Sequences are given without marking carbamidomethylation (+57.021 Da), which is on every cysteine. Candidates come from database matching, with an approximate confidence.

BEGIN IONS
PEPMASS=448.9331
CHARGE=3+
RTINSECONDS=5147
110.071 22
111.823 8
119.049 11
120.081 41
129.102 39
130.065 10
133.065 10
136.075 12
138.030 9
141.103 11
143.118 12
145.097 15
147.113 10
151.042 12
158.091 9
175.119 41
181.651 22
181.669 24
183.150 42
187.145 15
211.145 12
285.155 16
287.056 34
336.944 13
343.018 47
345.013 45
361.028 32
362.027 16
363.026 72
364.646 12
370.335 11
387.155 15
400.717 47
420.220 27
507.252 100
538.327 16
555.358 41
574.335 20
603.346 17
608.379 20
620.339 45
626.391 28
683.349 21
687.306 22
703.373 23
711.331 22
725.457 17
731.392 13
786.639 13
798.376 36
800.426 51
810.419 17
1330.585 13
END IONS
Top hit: EKLLAAVLSSASR
Confidence: 0.99
Other possibilities: n/a
Modified residues: none; Precursor mass error: +0.2 ppm; Intensity explained: 26%; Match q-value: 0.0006; From protein: Phosphoribosylformylglycinamidine synthase subunit PurL (purL, P9WHL7); Location: 640-652; Species: Mycobacterium tuberculosis; Measured neutral mass: 1343.777 Da; Order taken from the database: K2-A5, S10-S12
Peak assignments:
175.119 → y1
420.220 → y4
507.252 → y5
620.339 → y6
608.379 → y12^2+
555.358 → b5
626.391 → b6
725.457 → b7
158.091 → y1-NH3
538.327 → b5-NH3

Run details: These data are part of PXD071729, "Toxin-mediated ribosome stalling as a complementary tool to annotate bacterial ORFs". Derived from Mycobacterium tuberculosis H37Rv. Proteins were cut into peptides with trypsin. MS/MS acquired on Orbitrap Eclipse.